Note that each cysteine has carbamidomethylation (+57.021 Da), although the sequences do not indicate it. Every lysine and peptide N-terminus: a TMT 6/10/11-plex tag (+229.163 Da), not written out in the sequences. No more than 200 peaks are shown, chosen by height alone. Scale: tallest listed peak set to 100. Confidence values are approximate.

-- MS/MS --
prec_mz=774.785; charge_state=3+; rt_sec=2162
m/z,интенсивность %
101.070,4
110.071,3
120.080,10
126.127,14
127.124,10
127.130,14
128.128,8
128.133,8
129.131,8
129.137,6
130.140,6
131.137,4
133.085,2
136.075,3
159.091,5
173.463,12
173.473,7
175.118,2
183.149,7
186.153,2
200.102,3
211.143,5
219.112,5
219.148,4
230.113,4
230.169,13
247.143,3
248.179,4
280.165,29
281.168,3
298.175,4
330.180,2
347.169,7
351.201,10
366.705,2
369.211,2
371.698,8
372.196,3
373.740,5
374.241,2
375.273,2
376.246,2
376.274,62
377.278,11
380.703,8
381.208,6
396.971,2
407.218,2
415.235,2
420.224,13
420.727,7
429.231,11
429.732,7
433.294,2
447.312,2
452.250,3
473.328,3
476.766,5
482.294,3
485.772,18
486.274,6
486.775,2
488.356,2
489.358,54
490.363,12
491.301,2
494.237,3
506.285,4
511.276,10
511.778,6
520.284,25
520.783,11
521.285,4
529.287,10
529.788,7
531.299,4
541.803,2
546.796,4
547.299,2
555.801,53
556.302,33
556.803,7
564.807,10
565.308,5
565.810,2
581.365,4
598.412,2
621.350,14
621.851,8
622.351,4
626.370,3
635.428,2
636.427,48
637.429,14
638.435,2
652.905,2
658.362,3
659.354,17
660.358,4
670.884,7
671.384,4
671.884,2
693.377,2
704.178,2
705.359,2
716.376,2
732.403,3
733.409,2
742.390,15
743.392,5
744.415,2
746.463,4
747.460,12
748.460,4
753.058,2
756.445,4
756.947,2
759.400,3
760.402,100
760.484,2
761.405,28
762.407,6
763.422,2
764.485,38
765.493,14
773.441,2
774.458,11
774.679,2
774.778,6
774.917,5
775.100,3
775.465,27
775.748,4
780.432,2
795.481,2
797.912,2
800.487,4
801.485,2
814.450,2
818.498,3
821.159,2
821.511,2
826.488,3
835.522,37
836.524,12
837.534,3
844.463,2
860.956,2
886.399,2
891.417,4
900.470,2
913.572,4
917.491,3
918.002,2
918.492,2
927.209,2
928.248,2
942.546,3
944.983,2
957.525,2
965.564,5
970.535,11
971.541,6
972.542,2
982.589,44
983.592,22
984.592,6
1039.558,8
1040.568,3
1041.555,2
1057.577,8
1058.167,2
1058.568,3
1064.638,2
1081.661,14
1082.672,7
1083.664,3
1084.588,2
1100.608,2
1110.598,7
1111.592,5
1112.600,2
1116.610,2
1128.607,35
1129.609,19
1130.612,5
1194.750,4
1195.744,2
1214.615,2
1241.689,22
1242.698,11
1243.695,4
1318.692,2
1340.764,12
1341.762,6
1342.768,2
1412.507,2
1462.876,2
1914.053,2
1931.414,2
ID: TAEQTPLSALVFAQFIK - 99%
Modified residues: only the fixed ones | Molecular formula: C103[13C]8H178N22[15N]2O29 | Intensity explained: 62% | Cleavages seen: 13 of 16 | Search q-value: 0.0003 | Protein: aldehyde dehydrogenase (NAD(+)) (CTHT_0006570, G0RYG1) | Protein's organism: Chaetomium thermophilum | Observed mass: 2321.333 Da | Stretches of unproven order: T1-E3, P6-L7
Peak assignments: b5 (760.402) | y1 (376.274) | y2 (489.358) | y3 (636.427) | y6 (982.589) | y4 (764.485) | y5 (835.522) | b9 (1128.607) | PLS-H2O internal (280.165) | b5 M+1 (761.405) | y6 M+1 (983.592) | b10 (1241.689) | b9 M+1 (1129.609) | b4 (659.354) | b5-H2O (742.390) | reporter ion (127.130) | y3 M+1 (637.429) | y7 (1081.661) | y4 M+1 (765.493) | reporter ion (126.127) | cleaved tag (230.169) | b11 (1340.764) | y4-NH3 (747.460) | y2 M+1 (490.363) | y5 M+1 (836.524) | b7 (970.535) | b10 M+1 (1242.698) | y1 M+1 (377.278) | reporter ion (127.124) | imm. F (120.080) | reporter ion (128.128) | b8 (1057.577) | b8-H2O (1039.558) | reporter ion (129.131) | reporter ion (128.133) | FAQ internal (347.169) | b9-H2O (1110.598) | PL-CO internal (183.149) | y7 M+1 (1082.672) | reporter ion (130.140) | b7 M+1 (971.541) | b5 M+2 (762.407) | y6 M+2 (984.592) | reporter ion (129.137) | b11 M+1 (1341.762) | PL internal (211.143) | b5-H2O M+1 (743.392) | b9 M+2 (1130.612) | y6-NH3 (965.564) | FA internal (219.112) | b9-H2O M+1 (1111.592) | b10 M+2 (1243.695) | PLS internal (298.175) | y8 (1194.750) | b3 (531.299) | reporter ion (131.137) | VF-CO internal (219.148) | PLSALV internal (581.365) | imm. Q (101.070) | b4 M+1 (660.358) | y4-NH3 M+1 (748.460) | QT internal (230.113) | PLSAL internal (482.294) | a5 (732.403) | AQ internal (200.102) | FAQF internal (494.237) | PLS-H2O internal M+1 (281.168) | VF internal (247.143) | b8-H2O M+1 (1040.568) | a7 (942.546) | y5-NH3 (818.498) | y5 M+2 (837.534) | PLSA internal (369.211) | b11 M+2 (1342.768) | b7 M+2 (972.542) | b9-H2O M+2 (1112.600) | y3 M+2 (638.435) | a5 M+1 (733.409) | y7-NH3 (1064.638) | y8 M+1 (1195.744) | a9 (1100.608)

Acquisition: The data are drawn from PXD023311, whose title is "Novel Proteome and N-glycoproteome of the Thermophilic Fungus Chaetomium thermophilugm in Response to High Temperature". The sample was prepared from Thermochaetoides thermophila. Sample conditions: strain: CGMCC 3.17990; material: mycelium; medium: CCM medium; time: 3 days growth; temperature: 30, 50 and 55 °C mixed in one TMT set; fraction: 11. The protein sample was treated with trypsin for digestion. Instrument: Q Exactive Plus; fragmentation: HCD.